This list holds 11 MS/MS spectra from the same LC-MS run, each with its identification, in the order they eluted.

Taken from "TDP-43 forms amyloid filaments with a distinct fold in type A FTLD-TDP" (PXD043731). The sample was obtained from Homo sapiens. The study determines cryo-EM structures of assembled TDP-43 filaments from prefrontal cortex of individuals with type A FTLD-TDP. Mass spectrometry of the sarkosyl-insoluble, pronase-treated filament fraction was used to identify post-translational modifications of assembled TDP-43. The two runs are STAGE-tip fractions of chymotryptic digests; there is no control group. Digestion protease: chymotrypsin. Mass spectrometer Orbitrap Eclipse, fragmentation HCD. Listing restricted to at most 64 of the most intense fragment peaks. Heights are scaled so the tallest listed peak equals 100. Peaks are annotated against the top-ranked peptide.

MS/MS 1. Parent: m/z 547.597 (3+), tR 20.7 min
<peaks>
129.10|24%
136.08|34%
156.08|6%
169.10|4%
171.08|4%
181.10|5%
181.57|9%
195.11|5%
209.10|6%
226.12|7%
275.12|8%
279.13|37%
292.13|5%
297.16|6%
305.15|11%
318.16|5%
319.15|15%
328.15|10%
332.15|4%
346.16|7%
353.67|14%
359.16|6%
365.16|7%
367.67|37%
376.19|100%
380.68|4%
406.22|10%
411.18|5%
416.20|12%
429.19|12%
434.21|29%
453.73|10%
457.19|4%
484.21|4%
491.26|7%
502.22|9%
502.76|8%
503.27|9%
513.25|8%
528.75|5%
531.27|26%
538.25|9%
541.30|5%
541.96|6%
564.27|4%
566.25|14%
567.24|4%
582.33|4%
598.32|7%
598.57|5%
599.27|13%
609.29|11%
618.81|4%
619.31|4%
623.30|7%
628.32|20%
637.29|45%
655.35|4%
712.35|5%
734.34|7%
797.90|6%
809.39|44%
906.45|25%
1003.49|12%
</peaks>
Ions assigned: y3+ (376.19), b5+ (637.29), y7+ (809.39), b6++ (367.67), y2+ (279.13), imm Y (136.08), internal PQAH (434.21), internal PPQAH (531.27), y8+ (906.45), internal PPPQAH (628.32), b5++ (319.15), b4+ (566.25), b3+ (429.19), y9+ (1003.49), b7++ (416.20), a5+ (609.29), y8++ (453.73), a4+ (538.25), internal HH (275.12), y4+ (513.25), internal HHA (346.16), b6+ (734.34), internal PQ (226.12), internal PPPQA (491.26), b6-NH3++ (359.16), internal PQA (297.16), internal HA (209.10), internal PP (195.11), b2+ (292.13), b9++ (528.75), b3-H2O+ (411.18), y6+ (712.35), b10++ (564.27), internal AP (169.10)
Matches:
1. YQHHAPPPQAHPPY via the M+1 peak: 0.99
Modifications: none | Formula: C77H102N22O19 | Calculated mass: 1638.7692 Da | Taxon: Homo sapiens | Residues whose order the peaks leave open: Y1-Q2, P13-Y14

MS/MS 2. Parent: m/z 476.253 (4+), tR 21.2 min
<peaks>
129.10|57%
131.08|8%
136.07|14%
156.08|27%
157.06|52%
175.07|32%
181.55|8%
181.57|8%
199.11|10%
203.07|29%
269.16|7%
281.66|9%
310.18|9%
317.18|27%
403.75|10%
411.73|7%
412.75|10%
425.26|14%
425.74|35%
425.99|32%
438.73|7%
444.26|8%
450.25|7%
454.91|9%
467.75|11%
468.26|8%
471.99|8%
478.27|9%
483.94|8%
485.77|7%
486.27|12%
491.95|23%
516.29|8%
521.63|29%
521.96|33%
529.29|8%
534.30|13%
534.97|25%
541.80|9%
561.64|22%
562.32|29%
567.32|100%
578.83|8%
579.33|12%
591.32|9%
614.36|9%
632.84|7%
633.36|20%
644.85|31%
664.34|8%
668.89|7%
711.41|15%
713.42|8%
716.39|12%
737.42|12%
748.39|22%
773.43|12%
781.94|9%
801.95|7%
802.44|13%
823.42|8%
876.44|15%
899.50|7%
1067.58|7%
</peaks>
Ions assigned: y14+++ (567.32), y14++++ (425.74), a2+ (175.07), y14++++ iso1 (425.99), y4+ (562.32), b2+ (203.07), y1+ (156.08), y5++ (317.18), y13+++ (534.97), y12+++ (491.95), y6+ (748.39), y5+ (633.36), y7+ (876.44), internal PETRVK (711.41), y3+ (425.26), internal ETRV (486.27), y12++ (737.42), y4++ (281.66), parent-NH3++++ (471.99), y7++ (438.73), y2+ (269.16), y13++ (801.95)
Matches:
1. SDPETRVKIQDAHRLH: 0.99
Modifications: none | Formula: C80H132N28O26 | Calculated mass: 1900.9868 Da | Taxon: Homo sapiens | Peptide ends: one end was not made by the enzyme | Residues whose order the peaks leave open: S1-D2, T5-I9

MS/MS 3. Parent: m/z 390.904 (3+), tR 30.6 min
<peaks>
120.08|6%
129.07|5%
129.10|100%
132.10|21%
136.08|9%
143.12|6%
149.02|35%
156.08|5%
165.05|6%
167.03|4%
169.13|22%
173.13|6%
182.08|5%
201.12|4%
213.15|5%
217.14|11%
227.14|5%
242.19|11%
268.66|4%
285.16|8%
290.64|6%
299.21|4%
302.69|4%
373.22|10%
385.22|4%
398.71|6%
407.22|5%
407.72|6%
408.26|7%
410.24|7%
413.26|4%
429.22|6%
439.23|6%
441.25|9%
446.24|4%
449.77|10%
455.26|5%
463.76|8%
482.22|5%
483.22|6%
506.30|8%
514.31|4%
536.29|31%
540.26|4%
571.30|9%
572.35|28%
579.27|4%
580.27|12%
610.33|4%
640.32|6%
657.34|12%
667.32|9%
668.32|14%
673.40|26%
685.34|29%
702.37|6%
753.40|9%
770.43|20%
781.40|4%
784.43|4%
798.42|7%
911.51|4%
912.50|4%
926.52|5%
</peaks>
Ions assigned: y5+ (572.35), y6+ (673.40), y1+ (132.10), b2+ (242.19), b9++ (463.76), b9+ (926.52), b3+ (299.21), y7-NH3+ (784.43), y9-H2O+ (911.51)
Matches:
1. LKGAQTGRNLL: 0.99
Modifications: none | Formula: C50H91N17O15 | Calculated mass: 1169.6881 Da | Taxon: Homo sapiens | Peptide ends: one end was not made by the enzyme | Residues whose order the peaks leave open: L1-K2, A4-Q5, G7-N9

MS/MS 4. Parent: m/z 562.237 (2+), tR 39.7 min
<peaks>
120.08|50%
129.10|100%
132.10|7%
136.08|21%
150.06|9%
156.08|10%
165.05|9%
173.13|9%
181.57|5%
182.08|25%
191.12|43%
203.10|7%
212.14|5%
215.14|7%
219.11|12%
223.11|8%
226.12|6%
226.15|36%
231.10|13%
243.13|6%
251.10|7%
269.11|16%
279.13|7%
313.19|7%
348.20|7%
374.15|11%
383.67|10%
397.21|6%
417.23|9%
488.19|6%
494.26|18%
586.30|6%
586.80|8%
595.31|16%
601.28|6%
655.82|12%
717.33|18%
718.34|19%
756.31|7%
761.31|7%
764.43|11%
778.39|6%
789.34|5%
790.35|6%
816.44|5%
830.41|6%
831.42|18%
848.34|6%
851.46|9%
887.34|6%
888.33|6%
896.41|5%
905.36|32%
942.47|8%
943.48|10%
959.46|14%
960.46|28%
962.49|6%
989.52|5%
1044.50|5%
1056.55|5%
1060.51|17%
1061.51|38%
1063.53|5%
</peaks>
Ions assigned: imm F (120.08), a2+ (191.12), y8+ (905.36), b2+ (219.11), y3+ (374.15), y1+ (150.06), y6+ (761.31), y4+ (488.19), y7+ (848.34), y8-NH3+ (888.33), y5+ (601.28), y8-H2O+ (887.34)
Matches:
1. AFGSC[Carbamidomethyl]INHSM: 0.99
Modifications: carbamidomethylation on C5 | Formula: C46H70N14O15S2 | Calculated mass: 1122.4586 Da | Taxon: Homo sapiens | Peptide ends: one end was not made by the enzyme | Residues whose order the peaks leave open: A1-F2, H8-S9

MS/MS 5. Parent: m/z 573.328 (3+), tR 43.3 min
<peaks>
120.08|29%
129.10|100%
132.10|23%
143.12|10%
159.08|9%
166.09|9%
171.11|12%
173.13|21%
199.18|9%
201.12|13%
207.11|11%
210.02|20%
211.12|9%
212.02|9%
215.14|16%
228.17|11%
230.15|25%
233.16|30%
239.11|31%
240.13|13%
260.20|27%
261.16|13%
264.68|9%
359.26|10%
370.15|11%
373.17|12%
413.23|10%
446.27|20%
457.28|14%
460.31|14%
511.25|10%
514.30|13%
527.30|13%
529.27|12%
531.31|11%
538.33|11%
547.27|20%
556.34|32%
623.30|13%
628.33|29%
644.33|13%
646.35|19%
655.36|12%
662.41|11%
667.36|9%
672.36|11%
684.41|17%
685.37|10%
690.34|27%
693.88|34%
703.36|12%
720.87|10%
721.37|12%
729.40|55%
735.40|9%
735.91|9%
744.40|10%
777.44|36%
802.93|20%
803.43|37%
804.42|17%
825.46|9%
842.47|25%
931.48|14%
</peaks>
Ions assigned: y7+ (777.44), b14++ (693.88), b6+ (556.34), b9+ (842.47), y1+ (132.10), b7+ (684.41), b5+ (457.28), y4+ (460.31), b2+ (171.11), internal TGVD (373.17), y6+ (662.41), b6-H2O+ (538.33), b9-NH3++ (413.23), b14-NH3++ (685.37), b15++ (744.40), a2+ (143.12), b15-H2O++ iso1 (735.91), b15-H2O++ (735.40)
Matches:
1. VAKGTVQTGVDTTKTVL: 0.99
Modifications: none | Formula: C74H132N20O26 | Calculated mass: 1716.9622 Da | Taxon: Homo sapiens | Peptide ends: one end was not made by the enzyme | Residues whose order the peaks leave open: V1-A2, K3-T5, T8-G9

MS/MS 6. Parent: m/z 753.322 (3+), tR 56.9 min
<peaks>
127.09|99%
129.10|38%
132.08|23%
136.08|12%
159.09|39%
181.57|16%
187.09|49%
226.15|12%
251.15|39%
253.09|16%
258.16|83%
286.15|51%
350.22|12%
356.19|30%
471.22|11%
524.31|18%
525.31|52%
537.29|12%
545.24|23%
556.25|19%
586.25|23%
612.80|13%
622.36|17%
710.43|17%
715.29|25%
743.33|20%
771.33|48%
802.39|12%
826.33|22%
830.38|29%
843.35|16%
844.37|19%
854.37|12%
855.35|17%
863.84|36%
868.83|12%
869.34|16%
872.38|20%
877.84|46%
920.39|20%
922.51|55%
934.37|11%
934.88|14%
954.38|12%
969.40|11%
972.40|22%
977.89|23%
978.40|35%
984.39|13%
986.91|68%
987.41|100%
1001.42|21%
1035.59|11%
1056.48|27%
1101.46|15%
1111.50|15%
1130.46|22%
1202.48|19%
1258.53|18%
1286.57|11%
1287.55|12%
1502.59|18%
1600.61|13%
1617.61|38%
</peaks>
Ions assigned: y16++ iso1 (987.41), a2+ (258.16), y16++ (986.91), b2+ (286.15), internal PRMC[Carbamidomethyl]PE (771.33), imm W (159.09), y16-NH3++ (978.40), y3+ (356.19), b6+ (830.38), b8+ (1056.48), y6+ (715.29), internal PRMC[Carbamidomethyl] (545.24), y5+ (586.25), y16-H2O++ (977.89), y7-NH3+ (826.33), y8+ (972.40), y10+ (1202.48), y7+ (843.35), a6+ (802.39), y8-H2O+ (954.38), b10+ (1286.57), y4+ (471.22)
Matches:
1. VWPRMC[Carbamidomethyl]PETEEQEDDHLS: 0.99
Modifications: carbamidomethylation on C6 | Formula: C94H140N26O35S2 | Calculated mass: 2256.9416 Da | Taxon: Homo sapiens | Peptide ends: one end was not made by the enzyme | Residues whose order the peaks leave open: V1-W2, P3-C6, P7-E8, T9-E10, H16-S18

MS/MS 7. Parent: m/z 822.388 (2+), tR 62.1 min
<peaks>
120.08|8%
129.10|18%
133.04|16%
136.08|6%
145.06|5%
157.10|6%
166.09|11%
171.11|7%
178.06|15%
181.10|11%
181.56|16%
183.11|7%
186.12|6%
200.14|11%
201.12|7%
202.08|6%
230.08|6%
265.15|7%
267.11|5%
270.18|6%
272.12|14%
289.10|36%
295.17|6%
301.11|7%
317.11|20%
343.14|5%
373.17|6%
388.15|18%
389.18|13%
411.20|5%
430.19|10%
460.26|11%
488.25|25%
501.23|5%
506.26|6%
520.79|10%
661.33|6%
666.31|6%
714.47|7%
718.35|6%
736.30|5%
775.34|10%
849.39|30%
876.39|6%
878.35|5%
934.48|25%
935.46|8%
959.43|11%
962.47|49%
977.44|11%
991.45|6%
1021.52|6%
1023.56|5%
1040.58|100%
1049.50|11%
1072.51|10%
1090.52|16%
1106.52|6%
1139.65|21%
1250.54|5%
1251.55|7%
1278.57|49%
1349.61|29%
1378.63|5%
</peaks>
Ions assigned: a2+ (129.10), imm C(cam) (133.04), b11+ (1090.52), b3+ (272.12), b10-H2O+ (959.43), y1+ (166.09), b10+ (977.44), b5+ (430.19), b11-H2O+ (1072.51), b8+ (775.34), imm F (120.08), y2+ (265.15), b12+ iso1 (1251.55), b2+ (157.10), b4+ (373.17), b9+ (876.39), b12+ (1250.54), b13+ (1378.63)
Matches:
1. VGDTGC[Carbamidomethyl]GKTTIC[Carbamidomethyl]QVF via the M+1 peak: 0.90
Modifications: carbamidomethylation on C6 and carbamidomethylation on C12 | Formula: C68H111N19O24S2 | Calculated mass: 1641.7491 Da | Taxon: Homo sapiens | Residues whose order the peaks leave open: V1-G2, C6-K8

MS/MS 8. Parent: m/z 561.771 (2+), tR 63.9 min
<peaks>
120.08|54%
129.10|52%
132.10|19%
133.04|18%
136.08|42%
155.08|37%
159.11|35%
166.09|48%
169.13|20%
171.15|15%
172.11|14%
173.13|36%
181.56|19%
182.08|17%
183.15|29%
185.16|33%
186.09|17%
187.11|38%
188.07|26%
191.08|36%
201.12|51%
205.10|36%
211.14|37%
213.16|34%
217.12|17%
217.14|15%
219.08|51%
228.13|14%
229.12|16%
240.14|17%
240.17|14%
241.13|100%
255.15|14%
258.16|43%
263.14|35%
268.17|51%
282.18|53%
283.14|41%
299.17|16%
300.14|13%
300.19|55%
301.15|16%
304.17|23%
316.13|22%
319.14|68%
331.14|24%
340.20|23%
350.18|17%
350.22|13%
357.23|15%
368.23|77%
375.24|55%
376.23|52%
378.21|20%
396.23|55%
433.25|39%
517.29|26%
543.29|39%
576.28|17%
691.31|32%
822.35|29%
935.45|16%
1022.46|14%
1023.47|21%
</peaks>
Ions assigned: y2+ (319.14), b3+ (300.19), b3-H2O+ (282.18), imm Y (136.08), b2+ (187.11), a2+ (159.11), y6+ (691.31), y7+ (822.35), y9+ iso1 (1023.47), y5+ (576.28), y1+ (182.08), y8+ (935.45), y9+ (1022.46)
Matches:
1. VSLMDGTVHY via the M+1 peak: 0.99
Modifications: none | Formula: C49H76N12O16S | Calculated mass: 1120.5223 Da | Taxon: Homo sapiens | Residues whose order the peaks leave open: G6-V8

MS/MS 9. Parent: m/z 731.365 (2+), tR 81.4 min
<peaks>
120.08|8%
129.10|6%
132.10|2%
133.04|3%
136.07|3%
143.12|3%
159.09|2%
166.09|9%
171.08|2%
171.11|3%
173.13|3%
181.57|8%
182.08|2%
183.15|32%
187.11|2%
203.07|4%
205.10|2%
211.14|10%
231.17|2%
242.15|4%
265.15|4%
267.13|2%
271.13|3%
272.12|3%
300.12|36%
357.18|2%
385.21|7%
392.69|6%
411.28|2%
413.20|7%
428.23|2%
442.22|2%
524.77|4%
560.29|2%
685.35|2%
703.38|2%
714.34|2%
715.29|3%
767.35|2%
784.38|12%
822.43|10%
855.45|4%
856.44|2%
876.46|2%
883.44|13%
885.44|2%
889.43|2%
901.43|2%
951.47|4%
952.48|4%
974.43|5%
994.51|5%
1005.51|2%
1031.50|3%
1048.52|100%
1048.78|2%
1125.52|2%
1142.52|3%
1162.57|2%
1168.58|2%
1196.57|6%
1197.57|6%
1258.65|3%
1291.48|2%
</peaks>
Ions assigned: y9+ (1048.52), b3+ (300.12), internal PI-CO (183.15), internal PI (211.14), y7+ (822.43), y1+ (166.09), imm F (120.08), a4+ (385.21), b4+ (413.20), b11+ iso1 (1197.57), b11+ (1196.57), y9++ (524.77), internal AAV (242.15), y2+ (265.15), y8+ (951.47), b2+ (203.07), internal AV-CO (143.12), y11+ (1258.65), internal AV (171.11), a3+ (272.12), imm C(cam) (133.04), y9-NH3+ (1031.50), b8-H2O+ (876.46), b10+ (1125.52)
Matches:
1. SDPIPEVRC[Carbamidomethyl]AAVF via the M+1 peak: 0.99
Modifications: carbamidomethylation on C9 | Formula: C64H101N17O20S | Calculated mass: 1459.7129 Da | Taxon: Homo sapiens | Residues whose order the peaks leave open: S1-D2, V7-A10

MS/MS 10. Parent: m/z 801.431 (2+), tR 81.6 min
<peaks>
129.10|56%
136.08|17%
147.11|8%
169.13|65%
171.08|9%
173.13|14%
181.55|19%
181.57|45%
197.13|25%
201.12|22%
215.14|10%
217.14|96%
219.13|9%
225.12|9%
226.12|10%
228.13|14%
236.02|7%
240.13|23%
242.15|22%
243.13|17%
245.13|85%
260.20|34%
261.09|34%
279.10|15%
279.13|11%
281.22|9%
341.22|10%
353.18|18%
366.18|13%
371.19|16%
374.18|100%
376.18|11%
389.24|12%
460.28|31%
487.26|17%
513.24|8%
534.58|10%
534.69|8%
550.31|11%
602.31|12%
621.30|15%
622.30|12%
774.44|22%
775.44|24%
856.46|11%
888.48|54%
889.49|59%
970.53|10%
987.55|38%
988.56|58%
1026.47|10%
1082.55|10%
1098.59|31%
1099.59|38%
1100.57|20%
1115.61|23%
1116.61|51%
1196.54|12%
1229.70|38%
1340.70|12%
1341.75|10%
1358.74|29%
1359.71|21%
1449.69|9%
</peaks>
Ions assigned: b3+ (374.18), a2+ (217.14), b2+ (245.13), y9+ iso1 (889.49), y9+ (888.48), y10+ (987.55), y11-NH3+ iso1 (1099.59), y2+ (260.20), y11-NH3+ (1098.59), y4+ (460.28), y11+ (1115.61), y8+ (774.44), b4+ (487.26), y3+ (389.24), y13-NH3+ (1340.70), internal IQV (341.22), b10-NH3+ (1026.47), y10-NH3+ (970.53)
Matches:
1. LMEIQVNGGTVAEKL: 0.99
Modifications: none | Formula: C69H120N18O23S | Calculated mass: 1600.8494 Da | Taxon: Homo sapiens | Peptide ends: one end was not made by the enzyme | Residues whose order the peaks leave open: L1-M2, G8-V11, K14-L15

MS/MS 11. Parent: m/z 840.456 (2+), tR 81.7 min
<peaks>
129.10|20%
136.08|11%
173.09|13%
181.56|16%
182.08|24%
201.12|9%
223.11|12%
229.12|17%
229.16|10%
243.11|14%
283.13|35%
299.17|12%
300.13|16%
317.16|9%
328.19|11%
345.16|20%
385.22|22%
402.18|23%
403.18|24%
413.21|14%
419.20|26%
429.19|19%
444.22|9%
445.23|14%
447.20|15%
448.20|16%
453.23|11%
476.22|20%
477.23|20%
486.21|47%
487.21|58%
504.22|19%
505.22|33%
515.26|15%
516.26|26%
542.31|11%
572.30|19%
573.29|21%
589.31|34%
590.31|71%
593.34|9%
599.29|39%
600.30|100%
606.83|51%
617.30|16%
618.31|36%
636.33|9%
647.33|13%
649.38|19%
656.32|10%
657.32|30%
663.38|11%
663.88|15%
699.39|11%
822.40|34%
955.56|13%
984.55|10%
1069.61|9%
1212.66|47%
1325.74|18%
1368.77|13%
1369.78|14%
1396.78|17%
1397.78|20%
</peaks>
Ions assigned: b10++ (606.83), b10+ (1212.66), y2+ (283.13), y1+ (182.08), b12+ iso1 (1397.78), b11+ (1325.74), b12+ (1396.78), b2+ (229.12), b11++ iso1 (663.88), b8+ (955.56), b9++ (542.31), b11++ (663.38), imm Y (136.08), a2+ (201.12)
Matches:
1. LDVKTRLEQEIATY via the M+1 peak: 0.99
Modifications: none | Formula: C74H123N19O25 | Calculated mass: 1677.8938 Da | Residues whose order the peaks leave open: L1-D2, V3-E8